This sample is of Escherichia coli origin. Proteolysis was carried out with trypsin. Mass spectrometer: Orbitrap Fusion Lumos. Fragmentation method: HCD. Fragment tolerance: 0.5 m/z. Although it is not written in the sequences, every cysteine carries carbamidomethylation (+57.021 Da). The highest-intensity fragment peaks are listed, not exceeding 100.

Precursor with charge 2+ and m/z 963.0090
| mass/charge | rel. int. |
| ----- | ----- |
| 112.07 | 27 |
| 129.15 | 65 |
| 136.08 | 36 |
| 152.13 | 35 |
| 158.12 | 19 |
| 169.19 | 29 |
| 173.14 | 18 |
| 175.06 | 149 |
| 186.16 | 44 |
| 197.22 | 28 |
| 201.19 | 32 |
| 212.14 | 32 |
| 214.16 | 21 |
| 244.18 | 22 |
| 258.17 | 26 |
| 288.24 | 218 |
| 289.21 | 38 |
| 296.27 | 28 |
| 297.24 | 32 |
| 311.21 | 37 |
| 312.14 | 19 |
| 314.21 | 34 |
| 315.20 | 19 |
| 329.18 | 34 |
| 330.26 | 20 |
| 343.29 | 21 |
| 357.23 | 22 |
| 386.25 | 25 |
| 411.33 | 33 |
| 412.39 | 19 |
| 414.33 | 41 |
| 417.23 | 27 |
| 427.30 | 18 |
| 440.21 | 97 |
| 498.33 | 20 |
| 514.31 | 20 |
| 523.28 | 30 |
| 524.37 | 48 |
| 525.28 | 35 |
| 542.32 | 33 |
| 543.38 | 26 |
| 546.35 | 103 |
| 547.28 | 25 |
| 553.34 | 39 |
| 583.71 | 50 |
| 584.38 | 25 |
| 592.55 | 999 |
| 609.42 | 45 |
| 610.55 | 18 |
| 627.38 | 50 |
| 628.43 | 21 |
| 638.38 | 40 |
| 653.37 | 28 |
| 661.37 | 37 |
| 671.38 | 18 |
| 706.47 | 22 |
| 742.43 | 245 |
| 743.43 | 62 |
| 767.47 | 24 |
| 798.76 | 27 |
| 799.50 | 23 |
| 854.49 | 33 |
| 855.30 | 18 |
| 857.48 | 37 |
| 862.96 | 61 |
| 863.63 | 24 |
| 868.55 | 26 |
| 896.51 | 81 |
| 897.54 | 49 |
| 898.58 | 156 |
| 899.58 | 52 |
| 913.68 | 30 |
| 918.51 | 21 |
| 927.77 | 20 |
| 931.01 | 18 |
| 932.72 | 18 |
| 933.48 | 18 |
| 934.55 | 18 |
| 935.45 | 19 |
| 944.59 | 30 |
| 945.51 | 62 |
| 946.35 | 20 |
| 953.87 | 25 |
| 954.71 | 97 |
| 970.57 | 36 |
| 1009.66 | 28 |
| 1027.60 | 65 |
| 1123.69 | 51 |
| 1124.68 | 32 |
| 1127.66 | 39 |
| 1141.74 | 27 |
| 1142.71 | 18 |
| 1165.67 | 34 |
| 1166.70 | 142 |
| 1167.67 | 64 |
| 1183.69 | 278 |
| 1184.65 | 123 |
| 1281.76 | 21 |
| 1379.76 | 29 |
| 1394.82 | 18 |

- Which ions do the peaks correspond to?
  - 175.06: y1 +R
- 288.24: y2 +I
- 417.23: y3 +E
- 546.35: y4 +E
- 661.37: y5 +D
- 1183.69: y10
- 592.55: y10++
- 862.96: y15++
- 201.19: b2 +AE
- 329.18: b3 +Q
- 386.25: b4 +G
- 514.31: b5 +K
- 627.38: b6 +L
- 742.43: b7 +D
- 1379.76: b13
- 857.48: y7-NH3
- 970.57: y8-NH3
- 1165.67: y10-H2O
- 1166.70: y10-NH3
- 1281.76: y11-NH3
- 311.21: b3-H2O
- 609.42: b6-H2O
- 173.14: a2
- 547.28: y4 iso1
- 610.55: b6-H2O iso1
- 628.43: b6 iso1
- 743.43: b7 iso1
- 1167.67: y10-NH3 iso1
- 1184.65: y10 iso1

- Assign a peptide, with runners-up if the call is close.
  1. AEQGKLDPVIGRDEEIR, probability 99%

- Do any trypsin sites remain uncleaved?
  2, located after K5 and R12.